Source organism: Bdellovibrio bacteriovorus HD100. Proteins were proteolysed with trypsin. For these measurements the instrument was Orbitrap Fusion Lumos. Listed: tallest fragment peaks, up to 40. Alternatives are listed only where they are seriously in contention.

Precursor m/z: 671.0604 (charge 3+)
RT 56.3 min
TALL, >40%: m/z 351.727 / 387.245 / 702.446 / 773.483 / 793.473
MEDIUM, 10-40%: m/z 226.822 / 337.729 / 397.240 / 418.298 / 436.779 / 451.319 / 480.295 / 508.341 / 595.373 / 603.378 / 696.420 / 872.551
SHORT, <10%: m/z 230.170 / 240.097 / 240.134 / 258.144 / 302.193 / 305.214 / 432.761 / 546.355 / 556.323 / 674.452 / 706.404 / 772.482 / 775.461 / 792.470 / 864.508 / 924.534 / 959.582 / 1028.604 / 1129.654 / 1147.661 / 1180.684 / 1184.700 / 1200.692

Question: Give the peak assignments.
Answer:
m/z 451.319: y1 +K[TMTpro]
m/z 508.341: y2 +G
m/z 595.373: y3 +S
m/z 696.420: y4 +T
m/z 793.473: y5 +P
m/z 397.240: y5²⁺
m/z 864.508: y6 +A
m/z 432.761: y6²⁺
m/z 418.298: b1 +[TMTpro]-I
m/z 546.355: b2 +Q
m/z 603.378: b3 +G
m/z 702.446: b4 +V
m/z 773.483: b5 +A
m/z 872.551: b6 +V
m/z 959.582: b7 +S
m/z 1147.661: b9 +ST
m/z 775.461: y5-H2O
m/z 1028.604: b8-H2O
m/z 1129.654: b9-H2O
m/z 1200.692: b10-H2O
m/z 674.452: a4
m/z 240.134: int(AVS-H2O)
m/z 258.144: int(AVS)
m/z 305.214: whole tag

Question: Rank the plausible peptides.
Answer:
#1 [TMTpro]-IQGVAVSSTAPTSGK[TMTpro] (99%)

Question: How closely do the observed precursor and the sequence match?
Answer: The deviation from the calculated m/z of 671.0608 is -0.6 ppm.

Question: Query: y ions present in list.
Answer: y1, y2, y3, y4, y5 and y6.